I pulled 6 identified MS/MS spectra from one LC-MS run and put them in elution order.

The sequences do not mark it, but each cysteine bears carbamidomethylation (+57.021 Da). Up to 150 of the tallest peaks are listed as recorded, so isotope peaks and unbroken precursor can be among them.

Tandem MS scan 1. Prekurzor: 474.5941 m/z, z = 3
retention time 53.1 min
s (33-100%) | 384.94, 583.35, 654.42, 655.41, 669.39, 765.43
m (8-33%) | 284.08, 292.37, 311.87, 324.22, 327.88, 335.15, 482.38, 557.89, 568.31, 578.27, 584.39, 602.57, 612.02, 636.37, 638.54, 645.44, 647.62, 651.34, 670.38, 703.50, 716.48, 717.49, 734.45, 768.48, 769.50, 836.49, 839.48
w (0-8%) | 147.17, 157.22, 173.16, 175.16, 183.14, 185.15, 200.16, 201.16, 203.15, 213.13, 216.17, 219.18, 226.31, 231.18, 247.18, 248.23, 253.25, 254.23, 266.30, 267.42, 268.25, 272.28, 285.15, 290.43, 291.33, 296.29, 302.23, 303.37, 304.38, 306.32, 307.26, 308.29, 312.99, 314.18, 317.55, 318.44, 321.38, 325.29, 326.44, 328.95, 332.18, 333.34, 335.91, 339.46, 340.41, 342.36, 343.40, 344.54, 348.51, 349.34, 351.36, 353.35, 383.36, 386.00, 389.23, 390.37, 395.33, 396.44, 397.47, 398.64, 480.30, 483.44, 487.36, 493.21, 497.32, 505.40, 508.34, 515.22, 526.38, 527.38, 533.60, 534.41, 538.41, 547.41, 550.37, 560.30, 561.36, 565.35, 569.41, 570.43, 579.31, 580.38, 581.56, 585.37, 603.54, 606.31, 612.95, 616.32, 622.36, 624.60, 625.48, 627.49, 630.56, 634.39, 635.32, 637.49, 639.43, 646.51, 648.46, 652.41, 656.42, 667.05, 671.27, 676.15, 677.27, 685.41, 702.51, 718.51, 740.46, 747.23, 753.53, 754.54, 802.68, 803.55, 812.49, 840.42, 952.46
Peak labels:
mz,ion
147.17,y1
284.08,y2
583.35,y4
292.37,y4^2+
654.42,y5
327.88,y5^2+
753.53,y6
324.22,y8^3+
612.02,y10^2+
200.16,b2
568.31,b5
669.39,b6
335.15,b6^2+
768.48,b7
384.94,b7^2+
839.48,b8
638.54,b11^2+
636.37,y5-H2O
836.49,y7-H2O
651.34,b6-H2O
569.41,b5 13C
584.39,y4 13C
637.49,y5-H2O 13C
652.41,b6-H2O 13C
655.41,y5 13C
670.38,b6 13C
754.54,y6 13C
769.50,b7 13C
840.42,b8 13C
Proposed peptides: {"AQRPDTVALWHK": "secure, 99%"}
Protein match: 2-methylcitrate dehydratase (Bd2500, Q6MKA6)

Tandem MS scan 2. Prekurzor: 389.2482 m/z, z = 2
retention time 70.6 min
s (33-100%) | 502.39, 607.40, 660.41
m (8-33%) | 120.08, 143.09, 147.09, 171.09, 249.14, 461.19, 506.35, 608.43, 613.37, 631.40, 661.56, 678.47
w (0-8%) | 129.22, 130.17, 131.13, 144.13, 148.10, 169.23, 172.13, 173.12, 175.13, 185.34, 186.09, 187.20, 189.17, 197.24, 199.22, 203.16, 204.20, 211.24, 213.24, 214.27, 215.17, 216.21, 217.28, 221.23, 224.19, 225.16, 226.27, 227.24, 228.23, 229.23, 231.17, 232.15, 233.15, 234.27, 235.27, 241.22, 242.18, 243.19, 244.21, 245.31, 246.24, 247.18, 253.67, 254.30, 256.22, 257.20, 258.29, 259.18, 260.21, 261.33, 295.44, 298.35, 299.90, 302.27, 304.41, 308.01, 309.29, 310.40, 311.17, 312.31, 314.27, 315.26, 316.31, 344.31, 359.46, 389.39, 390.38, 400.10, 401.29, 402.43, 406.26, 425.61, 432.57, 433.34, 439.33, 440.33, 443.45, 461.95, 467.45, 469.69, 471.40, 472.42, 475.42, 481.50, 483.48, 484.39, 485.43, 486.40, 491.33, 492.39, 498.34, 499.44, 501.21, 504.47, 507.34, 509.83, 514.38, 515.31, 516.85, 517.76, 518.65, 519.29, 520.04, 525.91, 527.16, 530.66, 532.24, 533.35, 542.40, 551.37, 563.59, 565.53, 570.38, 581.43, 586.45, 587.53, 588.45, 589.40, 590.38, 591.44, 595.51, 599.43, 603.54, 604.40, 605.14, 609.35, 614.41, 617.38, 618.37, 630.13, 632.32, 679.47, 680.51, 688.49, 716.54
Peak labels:
mz,ion
147.09,y1
246.24,y2
506.35,y4
607.40,y5
678.47,y6
171.09,b2
532.24,b5
631.40,b6
130.17,y1-NH3
589.40,y5-H2O
660.41,y6-H2O
514.38,b5-H2O
613.37,b6-H2O
143.09,a2
120.08,F immonium
507.34,y4 13C
515.31,b5-H2O 13C
533.35,b5 13C
590.38,y5-H2O 13C
608.43,y5 13C
632.32,b6 13C
661.56,y6-H2O 13C
679.47,y6 13C
Proposed peptides: {"VATFLVK": "secure, 99%"}
Protein match: S1/P1 Nuclease (B9G79_16120, A0A1Z3NBY3)

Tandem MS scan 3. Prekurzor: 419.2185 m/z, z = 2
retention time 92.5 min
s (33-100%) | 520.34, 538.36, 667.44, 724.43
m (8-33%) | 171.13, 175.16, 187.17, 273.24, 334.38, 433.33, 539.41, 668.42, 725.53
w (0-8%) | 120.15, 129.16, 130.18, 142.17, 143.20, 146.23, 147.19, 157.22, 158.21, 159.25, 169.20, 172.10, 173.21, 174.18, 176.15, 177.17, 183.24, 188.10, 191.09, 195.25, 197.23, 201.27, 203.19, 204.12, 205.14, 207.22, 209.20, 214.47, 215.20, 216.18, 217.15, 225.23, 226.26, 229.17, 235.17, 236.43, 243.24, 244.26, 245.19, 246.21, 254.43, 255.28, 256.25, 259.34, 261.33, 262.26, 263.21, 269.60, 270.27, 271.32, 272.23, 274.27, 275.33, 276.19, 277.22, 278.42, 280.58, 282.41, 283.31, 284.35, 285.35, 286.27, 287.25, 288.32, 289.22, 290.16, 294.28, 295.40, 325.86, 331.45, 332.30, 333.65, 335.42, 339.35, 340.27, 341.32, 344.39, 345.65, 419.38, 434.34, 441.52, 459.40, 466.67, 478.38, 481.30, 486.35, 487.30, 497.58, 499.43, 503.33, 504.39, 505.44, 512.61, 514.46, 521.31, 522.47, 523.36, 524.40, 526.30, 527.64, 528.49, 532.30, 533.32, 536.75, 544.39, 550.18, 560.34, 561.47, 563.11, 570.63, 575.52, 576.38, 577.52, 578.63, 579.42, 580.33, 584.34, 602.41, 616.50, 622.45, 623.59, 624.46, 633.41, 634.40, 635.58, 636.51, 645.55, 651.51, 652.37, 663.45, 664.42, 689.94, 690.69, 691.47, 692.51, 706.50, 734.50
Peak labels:
mz,ion
175.16,y1
520.34,y4
667.44,y5
334.38,y5^2+
724.43,y6
171.13,b2
433.33,b4
532.30,b5
663.45,b6
288.32,y2-H2O
289.22,y2-NH3
504.39,a5
120.15,F immonium
434.34,b4 13C
521.31,y4 13C
533.32,b5 13C
664.42,b6 13C
668.42,y5 13C
725.53,y6 13C
Proposed peptides: {"IGFDVMR": "secure, 99%"}
Protein match: Pseudouridylate synthase (B9G79_03090, A0A1Z3N574)

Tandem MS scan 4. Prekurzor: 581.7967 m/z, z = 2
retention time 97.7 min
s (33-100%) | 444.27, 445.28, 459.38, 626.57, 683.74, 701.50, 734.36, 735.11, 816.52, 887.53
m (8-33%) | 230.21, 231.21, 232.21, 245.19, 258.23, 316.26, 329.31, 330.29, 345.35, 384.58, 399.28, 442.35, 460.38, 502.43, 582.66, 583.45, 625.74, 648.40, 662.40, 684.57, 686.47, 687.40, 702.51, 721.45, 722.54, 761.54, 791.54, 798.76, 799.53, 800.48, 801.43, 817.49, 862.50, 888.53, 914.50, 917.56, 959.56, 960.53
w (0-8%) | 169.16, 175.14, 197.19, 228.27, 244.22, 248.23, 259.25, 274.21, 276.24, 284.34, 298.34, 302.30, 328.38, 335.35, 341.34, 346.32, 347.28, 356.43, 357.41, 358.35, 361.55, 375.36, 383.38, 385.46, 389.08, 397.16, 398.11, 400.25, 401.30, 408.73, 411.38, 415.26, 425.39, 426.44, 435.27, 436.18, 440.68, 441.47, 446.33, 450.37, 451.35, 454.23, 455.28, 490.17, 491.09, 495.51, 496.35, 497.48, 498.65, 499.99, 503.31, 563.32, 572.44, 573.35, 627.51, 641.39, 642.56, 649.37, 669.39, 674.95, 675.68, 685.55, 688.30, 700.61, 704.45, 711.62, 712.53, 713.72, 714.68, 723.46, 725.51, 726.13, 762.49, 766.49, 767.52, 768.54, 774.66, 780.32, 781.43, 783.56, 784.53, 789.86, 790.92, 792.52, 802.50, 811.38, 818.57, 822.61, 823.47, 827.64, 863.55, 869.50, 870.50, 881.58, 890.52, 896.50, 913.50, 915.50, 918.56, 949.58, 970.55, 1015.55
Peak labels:
mz,ion
175.14,y1
232.21,y2
345.35,y3
459.38,y4
572.44,y5
701.50,y6
816.52,y7
887.53,y8
276.24,b2
347.28,b3
704.45,b6
442.35,y4-NH3
869.50,y8-H2O
258.23,b2-H2O
329.31,b3-H2O
686.47,b6-H2O
687.40,b6-NH3
913.50,b8-H2O
914.50,b8-NH3
970.55,b9-H2O
248.23,a2
444.27,b4-H2O or y8^2+
460.38,y4 13C
688.30,b6-NH3 13C
702.51,y6 13C
817.49,y7 13C
888.53,y8 13C
915.50,b8-NH3 13C
Proposed peptides: {"QFADELNLGR": "secure, 99%"}
Protein match: Methyltransferase (B9G79_16465, A0A1Z3NC64)

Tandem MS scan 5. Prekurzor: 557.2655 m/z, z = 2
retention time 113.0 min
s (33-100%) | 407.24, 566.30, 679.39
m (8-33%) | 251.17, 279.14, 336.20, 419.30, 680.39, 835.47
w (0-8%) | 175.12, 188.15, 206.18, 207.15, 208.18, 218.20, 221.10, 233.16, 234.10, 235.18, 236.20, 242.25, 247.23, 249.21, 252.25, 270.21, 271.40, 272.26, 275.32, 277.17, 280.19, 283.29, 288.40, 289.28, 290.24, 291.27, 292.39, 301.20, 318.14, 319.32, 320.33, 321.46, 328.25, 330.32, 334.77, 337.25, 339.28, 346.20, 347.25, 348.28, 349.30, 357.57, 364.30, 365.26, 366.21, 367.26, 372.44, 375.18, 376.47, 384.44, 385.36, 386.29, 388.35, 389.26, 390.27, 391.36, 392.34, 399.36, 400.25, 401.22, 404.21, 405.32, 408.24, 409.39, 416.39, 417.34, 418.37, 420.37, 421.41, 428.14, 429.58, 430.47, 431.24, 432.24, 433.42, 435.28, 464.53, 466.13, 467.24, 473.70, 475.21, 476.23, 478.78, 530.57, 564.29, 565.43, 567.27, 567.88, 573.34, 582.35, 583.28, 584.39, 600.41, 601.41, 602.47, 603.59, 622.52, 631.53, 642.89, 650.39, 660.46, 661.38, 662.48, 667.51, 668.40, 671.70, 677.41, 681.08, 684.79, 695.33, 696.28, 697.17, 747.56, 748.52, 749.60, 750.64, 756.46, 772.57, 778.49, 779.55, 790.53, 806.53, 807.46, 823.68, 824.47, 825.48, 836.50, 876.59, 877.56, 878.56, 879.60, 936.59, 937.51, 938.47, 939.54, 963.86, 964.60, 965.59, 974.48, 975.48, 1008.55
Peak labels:
mz,ion
290.24,y2
419.30,y3
566.30,y4
679.39,y5
778.49,y6
835.47,y7
279.14,b2
336.20,b3
435.28,b4
695.33,b6
824.47,b7
417.34,b4-H2O
251.17,a2
407.24,a4
420.37,y3 13C
567.27,y4 13C
680.39,y5 13C
779.55,y6 13C
825.48,b7 13C
836.50,y7 13C
Proposed peptides: {"DYGVLFEDR": "secure, 99%"}

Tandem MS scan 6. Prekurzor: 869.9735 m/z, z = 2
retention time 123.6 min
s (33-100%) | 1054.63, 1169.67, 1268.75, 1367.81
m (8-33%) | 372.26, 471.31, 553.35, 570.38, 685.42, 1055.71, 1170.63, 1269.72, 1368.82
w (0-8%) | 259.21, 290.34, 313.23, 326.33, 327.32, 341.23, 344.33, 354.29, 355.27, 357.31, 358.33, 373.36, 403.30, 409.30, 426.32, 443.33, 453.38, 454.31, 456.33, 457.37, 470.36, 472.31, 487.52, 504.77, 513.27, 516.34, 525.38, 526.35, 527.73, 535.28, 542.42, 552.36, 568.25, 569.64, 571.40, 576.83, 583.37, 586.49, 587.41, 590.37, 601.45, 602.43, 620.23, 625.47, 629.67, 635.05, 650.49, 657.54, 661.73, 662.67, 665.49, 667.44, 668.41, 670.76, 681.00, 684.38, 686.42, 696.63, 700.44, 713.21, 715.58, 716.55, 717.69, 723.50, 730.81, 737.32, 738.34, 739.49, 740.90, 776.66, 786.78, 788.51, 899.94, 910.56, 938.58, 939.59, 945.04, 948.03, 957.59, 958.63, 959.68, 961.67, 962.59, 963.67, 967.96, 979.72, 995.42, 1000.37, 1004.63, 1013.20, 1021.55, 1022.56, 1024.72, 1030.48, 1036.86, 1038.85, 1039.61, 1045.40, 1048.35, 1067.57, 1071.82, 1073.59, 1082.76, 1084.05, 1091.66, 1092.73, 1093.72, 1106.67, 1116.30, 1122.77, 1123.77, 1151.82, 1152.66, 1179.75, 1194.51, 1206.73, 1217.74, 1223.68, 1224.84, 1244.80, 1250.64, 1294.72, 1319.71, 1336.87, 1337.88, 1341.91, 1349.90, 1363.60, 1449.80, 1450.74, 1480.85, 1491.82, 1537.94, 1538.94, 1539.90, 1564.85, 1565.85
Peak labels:
mz,ion
403.30,y3
516.34,y4
587.41,y5
700.44,y6
1054.63,y9
527.73,y9^2+
1169.67,y10
1268.75,y11
1367.81,y12
684.38,y12^2+
259.21,b3
372.26,b4
471.31,b5
570.38,b6
685.42,b7
1223.68,b12
1336.87,b13
1449.80,b14
355.27,b4-NH3
453.38,b5-H2O
454.31,b5-NH3
552.36,b6-H2O
553.35,b6-NH3
667.44,b7-H2O
668.41,b7-NH3
344.33,a4
542.42,a6
373.36,b4 13C
472.31,b5 13C
571.40,b6 13C
686.42,b7 13C
1055.71,y9 13C
1170.63,y10 13C
1224.84,b12 13C
1269.72,y11 13C
1337.88,b13 13C
1368.82,y12 13C
1450.74,b14 13C
Proposed peptides: {"NSGIVVDPQELALLDR": "secure, 99%"}
Protein match: Lipoprotein (Bd1205, Q6MNN9)

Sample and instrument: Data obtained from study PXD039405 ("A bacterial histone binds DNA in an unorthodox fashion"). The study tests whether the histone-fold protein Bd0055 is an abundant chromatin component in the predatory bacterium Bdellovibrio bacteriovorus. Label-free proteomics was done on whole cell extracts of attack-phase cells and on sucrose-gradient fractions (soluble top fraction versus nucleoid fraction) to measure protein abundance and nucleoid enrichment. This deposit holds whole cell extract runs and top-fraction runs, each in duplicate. Experimental condition: organism: Bdellovibrio bacteriovorus; material: cells; extract: sucrose gradient top fraction (soluble cytosolic proteins); method: LTQ Orbitrap Velos, CID, 120 min stepped gradient. The peptides come from proteins digested with trypsin. Peptides were fragmented with CID. The fragment scans are low resolution (about ±0.5 m/z).